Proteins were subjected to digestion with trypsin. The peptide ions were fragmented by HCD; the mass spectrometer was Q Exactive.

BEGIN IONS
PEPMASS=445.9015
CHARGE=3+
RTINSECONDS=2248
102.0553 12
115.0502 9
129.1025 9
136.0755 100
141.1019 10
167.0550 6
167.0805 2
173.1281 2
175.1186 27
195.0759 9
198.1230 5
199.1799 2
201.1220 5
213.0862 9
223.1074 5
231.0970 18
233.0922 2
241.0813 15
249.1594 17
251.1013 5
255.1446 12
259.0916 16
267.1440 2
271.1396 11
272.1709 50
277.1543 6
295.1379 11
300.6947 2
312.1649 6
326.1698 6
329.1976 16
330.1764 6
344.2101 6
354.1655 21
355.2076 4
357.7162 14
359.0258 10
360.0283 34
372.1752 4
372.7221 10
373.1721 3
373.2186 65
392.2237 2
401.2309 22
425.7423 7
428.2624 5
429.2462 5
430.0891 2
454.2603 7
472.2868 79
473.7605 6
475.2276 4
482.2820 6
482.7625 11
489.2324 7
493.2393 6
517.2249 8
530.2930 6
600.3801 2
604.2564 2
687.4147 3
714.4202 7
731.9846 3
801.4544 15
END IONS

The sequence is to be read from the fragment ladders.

The uncharged mass of the precursor at m/z 445.9015 (3+) is 1334.683 Da.

From the C-terminus, the y series, with water plus one proton (19.018) as its origin:
y1 175.1186: +156.1008 = R
y2 272.1709: +97.0523 = P
y3 373.2186: +101.0477 = T
y4 472.2868: +99.0682 = V
y? 714.4202: +242.1334 = a gap that may be E + L/I, or K + N (this step gives no order)
y? 801.4544: +87.0342 = S
Final y -> MH+: 534.24 = residues left unassigned

Reading from the N-terminal end, the b series starts at a proton (1.007):
b2 259.0916: +258.0843 = maybe E + E
b3 372.1752: +113.0836 = L/I

The complement of y 801.4544 lies 163.07 from b 372.1752: Y

What the steps support is <gap 258.0843>LYS<gap 242.1334>VTPR; they leave the rest open. L = Leu or Ile.

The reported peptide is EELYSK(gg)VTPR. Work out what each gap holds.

258.0843: EE, 258.085 by calculation
242.1334: K(gg), 242.138 by calculation
Whole peptide: calculated 1334.683 Da, measured 1334.683.

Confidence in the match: almost certain, 99%
Fragment ions: 136.0755 imm. Y | 472.2868 y4 | 373.2186 y3 | 272.1709 y2 | 175.1186 y1 | 401.2309 y6^2 | 354.1655 b3-H2O | 231.0970 a2 | 249.1594 internal LY-CO | 259.0916 b2 | 241.0813 b2-H2O | 801.4544 y6 | 357.7162 y5^2 | 102.0553 a1 | 255.1446 y2-NH3 | 482.7625 y7^2 | 517.2249 b4-H2O | 714.4202 y5 | 277.1543 internal LY | 312.1649 internal SK(gg)-H2O | 493.2393 internal YSK(gg) | 530.2930 internal SK(gg)VT | 473.7605 y7-H2O^2 | 330.1764 internal SK(gg) | 223.1074 internal YS-CO | 251.1013 internal YS | 201.1220 internal VT | 429.2462 internal SK(gg)V | 372.1752 b3 | 475.2276 internal YSK(gg)-H2O | 355.2076 y3-H2O | 604.2564 b5-H2O | 233.0922 internal YS-H2O | 173.1281 internal VT-CO | 392.2237 y6-H2O^2